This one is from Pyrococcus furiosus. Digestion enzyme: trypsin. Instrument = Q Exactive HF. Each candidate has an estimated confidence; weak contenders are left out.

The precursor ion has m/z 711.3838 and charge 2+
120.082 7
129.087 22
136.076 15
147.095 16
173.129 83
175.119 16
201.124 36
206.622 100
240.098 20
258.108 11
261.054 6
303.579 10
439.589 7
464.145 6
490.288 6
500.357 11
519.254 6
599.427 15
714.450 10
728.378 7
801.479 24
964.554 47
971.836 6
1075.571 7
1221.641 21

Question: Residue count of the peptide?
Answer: 12 residues.

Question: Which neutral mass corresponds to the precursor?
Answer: It is 1420.753 Da, since (m/z − 1.00728) × 2 gives that value.

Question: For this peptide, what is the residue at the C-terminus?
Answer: Arginine, symbol R.

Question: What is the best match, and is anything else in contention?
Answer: TVEQYSDVIVIR (0.99)

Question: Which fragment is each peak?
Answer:
175.119,y1
500.357,y4
599.427,y5
714.450,y6
801.479,y7
964.554,y8
1221.641,y10
201.124,b2
1075.571,y9-NH3
173.129,a2
240.098,EQ-H2O internal
258.108,EQ internal
136.076,imm Y

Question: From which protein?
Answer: Aspartate carbamoyltransferase catalytic subunit (pyrB, Q8U373), residues 96 to 107.

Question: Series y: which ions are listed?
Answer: y1, y4, y5, y6, y7, y8 and y10.